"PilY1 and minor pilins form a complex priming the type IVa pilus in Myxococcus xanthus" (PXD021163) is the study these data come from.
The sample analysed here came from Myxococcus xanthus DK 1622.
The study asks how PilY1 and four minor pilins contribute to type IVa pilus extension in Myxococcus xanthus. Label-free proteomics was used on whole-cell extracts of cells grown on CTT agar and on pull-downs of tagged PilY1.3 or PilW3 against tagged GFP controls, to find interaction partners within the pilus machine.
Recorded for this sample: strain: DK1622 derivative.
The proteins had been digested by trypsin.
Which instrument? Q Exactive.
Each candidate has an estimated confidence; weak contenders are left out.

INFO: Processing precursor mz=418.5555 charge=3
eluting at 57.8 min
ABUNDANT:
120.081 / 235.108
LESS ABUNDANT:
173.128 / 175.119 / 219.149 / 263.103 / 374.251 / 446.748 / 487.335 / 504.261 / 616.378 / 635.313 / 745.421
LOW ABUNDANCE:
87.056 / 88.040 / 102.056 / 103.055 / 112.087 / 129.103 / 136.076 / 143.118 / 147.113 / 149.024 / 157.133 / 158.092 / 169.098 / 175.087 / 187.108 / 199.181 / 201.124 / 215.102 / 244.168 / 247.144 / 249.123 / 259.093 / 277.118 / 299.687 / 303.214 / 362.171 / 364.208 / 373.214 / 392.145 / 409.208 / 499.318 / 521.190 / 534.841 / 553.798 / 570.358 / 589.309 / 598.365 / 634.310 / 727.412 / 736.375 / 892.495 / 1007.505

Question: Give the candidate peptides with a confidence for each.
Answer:
1. FVDFEELAKR: secure

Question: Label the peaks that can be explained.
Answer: imm D 88.040; imm E 102.056; imm R-NH3 112.087; imm F 120.081; y1-NH3 158.092; y1 175.119; internal VD-CO 187.108; internal VD 215.102; a2 219.149; internal DF-CO 235.108; b2 247.144; internal FE-CO 249.123; internal EE 259.093; internal DF 263.103; internal FE 277.118; y5-H2O²⁺ 299.687; y2 303.214; b3 362.171; y6-H2O²⁺ 364.208; y6²⁺ 373.214; y3 374.251; internal DFE 392.145; y7²⁺ 446.748; y4 487.335; y8²⁺ 504.261; internal DFEE 521.190; y9²⁺ 553.798; y5-H2O 598.365; y5 616.378; y6-H2O 727.412; y6 745.421; y7 892.495

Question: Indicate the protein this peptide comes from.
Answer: Organic solvent ABC transporter (MXAN_3745, Q1D5Z6), residues 49 to 58.

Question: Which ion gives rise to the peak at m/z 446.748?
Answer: It is y7²⁺ at m/z 446.748: the last 7 residues (FEELAKR), charge 2+.

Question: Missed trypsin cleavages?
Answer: The peptide has 1, after K9.

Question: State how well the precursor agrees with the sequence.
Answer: theoretical_mz=418.5557; error=-0.4 ppm.